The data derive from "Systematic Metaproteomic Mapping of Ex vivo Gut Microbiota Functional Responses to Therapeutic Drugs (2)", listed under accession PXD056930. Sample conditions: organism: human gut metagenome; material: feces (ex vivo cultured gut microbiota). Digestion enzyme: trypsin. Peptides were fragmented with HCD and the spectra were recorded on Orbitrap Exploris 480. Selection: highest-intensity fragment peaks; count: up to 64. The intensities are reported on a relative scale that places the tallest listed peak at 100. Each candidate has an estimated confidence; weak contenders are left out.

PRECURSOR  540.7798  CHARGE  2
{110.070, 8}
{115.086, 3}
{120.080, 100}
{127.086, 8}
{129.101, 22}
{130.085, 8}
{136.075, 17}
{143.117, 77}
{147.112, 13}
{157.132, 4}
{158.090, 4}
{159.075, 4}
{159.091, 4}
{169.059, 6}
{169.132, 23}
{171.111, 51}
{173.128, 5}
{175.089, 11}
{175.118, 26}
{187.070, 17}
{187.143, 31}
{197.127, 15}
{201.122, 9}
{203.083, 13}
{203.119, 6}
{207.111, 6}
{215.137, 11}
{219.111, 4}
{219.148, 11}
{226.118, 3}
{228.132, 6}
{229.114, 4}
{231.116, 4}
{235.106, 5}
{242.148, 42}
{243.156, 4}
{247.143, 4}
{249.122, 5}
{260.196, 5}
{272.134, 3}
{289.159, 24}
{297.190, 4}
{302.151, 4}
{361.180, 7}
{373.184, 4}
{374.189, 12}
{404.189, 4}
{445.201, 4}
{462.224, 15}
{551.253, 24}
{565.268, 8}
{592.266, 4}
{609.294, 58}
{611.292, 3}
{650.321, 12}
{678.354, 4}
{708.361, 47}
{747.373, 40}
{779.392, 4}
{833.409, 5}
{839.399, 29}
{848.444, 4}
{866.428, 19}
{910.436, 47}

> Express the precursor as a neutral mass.
1079.545 Da. Working: subtract the proton mass 1.00728 from the m/z, then multiply by 2.

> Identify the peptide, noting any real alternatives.
GIAMVFTGER
Confidence: 0.99

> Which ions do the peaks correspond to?
120.080 = immonium F; 143.117 = a(2); 158.090 = y(1)-NH3; 159.075 = internal-TG; 169.059 = internal-GE-H2O; 171.111 = b(2); 175.089 = internal-AM-CO; 175.118 = y(1); 187.070 = internal-GE; 203.083 = internal-AM; 203.119 = internal-MV-CO; 219.148 = internal-VF-CO; 231.116 = internal-MV; 242.148 = b(3); 247.143 = internal-VF; 249.122 = internal-FT; 302.151 = internal-AMV; 361.180 = y(3); 373.184 = b(4); 445.201 = y(4)-NH3; 462.224 = y(4); 592.266 = y(5)-NH3; 609.294 = y(5); 708.361 = y(6); 839.399 = y(7); 910.436 = y(8)